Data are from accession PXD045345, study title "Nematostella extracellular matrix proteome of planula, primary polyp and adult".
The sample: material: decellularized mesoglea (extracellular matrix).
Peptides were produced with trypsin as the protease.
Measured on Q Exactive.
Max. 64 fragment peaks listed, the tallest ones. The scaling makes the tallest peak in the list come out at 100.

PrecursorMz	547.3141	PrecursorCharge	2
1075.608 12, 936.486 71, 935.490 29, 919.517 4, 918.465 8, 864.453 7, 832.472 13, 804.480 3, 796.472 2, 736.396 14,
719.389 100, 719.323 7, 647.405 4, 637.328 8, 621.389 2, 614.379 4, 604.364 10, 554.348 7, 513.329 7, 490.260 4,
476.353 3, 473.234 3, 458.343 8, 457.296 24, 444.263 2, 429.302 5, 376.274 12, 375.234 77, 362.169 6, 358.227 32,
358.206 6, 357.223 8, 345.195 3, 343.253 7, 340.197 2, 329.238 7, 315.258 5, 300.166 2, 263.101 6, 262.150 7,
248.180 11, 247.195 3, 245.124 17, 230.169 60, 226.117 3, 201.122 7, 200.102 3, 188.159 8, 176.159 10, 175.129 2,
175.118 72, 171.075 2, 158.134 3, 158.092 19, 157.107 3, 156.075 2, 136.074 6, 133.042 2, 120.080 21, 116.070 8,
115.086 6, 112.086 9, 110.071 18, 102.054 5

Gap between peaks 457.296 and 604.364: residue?
The interval measures 147.068 and matches phenylalanine (F), residue mass 147.068.

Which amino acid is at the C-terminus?
R, arginine.

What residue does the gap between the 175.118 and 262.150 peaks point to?
The spacing of 87.032 matches serine (S), whose residue mass is 87.032.

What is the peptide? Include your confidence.
[TMT6plex]-QVFDLSR (prob. 99%)

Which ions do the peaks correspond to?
[(112.09, "immonium R-NH3"), (120.08, "immonium F"), (157.11, "y1-H2O"), (158.09, "y1-NH3"), (175.12, "y1"), (201.12, "internal-LS"), (230.17, "tag ion"), (245.12, "y2-NH3"), (262.15, "y2"), (263.10, "internal-FD"), (357.22, "y3-H2O"), (358.21, "y3-NH3"), (358.23, "b1"), (362.17, "internal-VFD"), (375.23, "y3"), (429.30, "a2"), (457.30, "b2"), (473.23, "y4-NH3"), (490.26, "y4"), (604.36, "b3"), (637.33, "y5"), (719.39, "b4"), (736.40, "y6"), (804.48, "a5"), (832.47, "b5")]

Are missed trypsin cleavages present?
No site was missed.